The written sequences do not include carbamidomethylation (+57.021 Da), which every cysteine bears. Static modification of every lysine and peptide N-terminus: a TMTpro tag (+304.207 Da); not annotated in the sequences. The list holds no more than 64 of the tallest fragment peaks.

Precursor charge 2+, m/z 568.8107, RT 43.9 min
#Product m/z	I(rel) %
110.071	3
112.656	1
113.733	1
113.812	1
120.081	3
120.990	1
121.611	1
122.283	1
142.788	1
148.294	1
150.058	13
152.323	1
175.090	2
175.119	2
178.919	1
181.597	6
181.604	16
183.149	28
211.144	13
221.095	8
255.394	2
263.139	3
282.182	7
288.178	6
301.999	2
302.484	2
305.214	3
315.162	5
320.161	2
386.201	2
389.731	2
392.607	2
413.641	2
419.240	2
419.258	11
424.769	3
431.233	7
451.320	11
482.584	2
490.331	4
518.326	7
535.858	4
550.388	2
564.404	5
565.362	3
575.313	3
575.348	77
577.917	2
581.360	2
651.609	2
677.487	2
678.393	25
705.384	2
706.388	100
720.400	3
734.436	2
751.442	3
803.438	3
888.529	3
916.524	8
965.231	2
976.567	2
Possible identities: {"NVGMPIAM": "99%"}
PTMs: only the fixed ones | Elemental formula: C43[13C]7H86N10[15N]2O13S2 | Calculated mass: 1135.6054 Da | Error: +1.2 ppm | Termini: one end was not made by the enzyme | Order not shown by the fragments: none
Fragment annotation: 150.058 y1 +M; 221.095 y2 +A; 431.233 y4 +PI; 419.258 b1 +N; 518.326 b2 +V; 575.348 b3 +G; 706.388 b4 +M; 803.438 b5 +P; 916.524 b6 +I; 490.331 a2; 678.393 a4; 888.529 a6; 183.149 int(PI-CO); 211.144 int(PI); 282.182 int(PIA); 305.214 intact tag

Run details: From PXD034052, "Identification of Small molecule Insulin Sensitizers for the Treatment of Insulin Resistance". The biological source of the sample is Mus musculus. Conditions of this sample: multiplex: pooled TMTpro-16plex channels of mixed experimental conditions. Protease for the digest: trypsin. Fragmentation by HCD; spectra measured on Orbitrap Eclipse.